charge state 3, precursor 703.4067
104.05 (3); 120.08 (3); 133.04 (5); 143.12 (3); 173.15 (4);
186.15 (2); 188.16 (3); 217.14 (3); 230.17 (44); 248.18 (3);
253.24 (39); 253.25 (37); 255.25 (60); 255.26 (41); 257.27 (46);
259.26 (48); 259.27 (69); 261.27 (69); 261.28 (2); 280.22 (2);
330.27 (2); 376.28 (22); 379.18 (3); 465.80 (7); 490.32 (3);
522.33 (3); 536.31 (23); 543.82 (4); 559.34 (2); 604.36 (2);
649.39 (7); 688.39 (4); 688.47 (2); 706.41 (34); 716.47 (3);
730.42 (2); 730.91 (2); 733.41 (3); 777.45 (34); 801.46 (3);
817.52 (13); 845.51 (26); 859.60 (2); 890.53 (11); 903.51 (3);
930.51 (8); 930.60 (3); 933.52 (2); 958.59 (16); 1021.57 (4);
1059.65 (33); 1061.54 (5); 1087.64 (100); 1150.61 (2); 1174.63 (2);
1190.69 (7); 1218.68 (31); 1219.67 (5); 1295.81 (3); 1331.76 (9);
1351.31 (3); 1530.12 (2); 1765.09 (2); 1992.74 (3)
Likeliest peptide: [TMT6plex]-K[TMT6plex]EELEMIAGLC[Carbamidomethyl]K[TMT6plex]
Match confidence: 0.99
Chemical formula: C84[13C]12H165N18[15N]3O26S2
Intensity explained: 46%
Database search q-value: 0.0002
Source protein: Kynurenine---oxoglutarate transaminase / cysteine-S-conjugate beta-lyase / glutamine (MGAL_10B066677, A0A8B6CIR3)
Position in protein: 269-280
Organism: Mytilus galloprovincialis
Observed mass: 2107.198 Da
Order not shown by the fragments: K1-E2
Assignments: 104.05 -> imm. M; 133.04 -> imm. C(cam); 230.17 -> intact tag; 376.28 -> y1; 536.31 -> y2; 649.39 -> y3; 688.47 -> a2; 706.41 -> y4; 716.47 -> b2; 730.42 -> b9++; 777.45 -> y5; 817.52 -> a3; 845.51 -> b3; 890.53 -> y6; 930.60 -> a4; 958.59 -> b4; 1021.57 -> y7; 1059.65 -> a5; 1087.64 -> b5; 1150.61 -> y8; 1190.69 -> a6; 1218.68 -> b6; 1331.76 -> b7

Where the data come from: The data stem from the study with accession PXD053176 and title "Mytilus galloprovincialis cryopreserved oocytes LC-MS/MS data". Material from Mytilus galloprovincialis was analysed. Experimental condition: material: oocytes; multiplexed conditions: seawater control, DMSO 1.5 M, ethylene glycol 1.5 M, each cryoprotectant with flash freezing or monitored slow freezing; fraction: 6. Digested with trypsin. Spectra were acquired on LTQ Orbitrap Elite.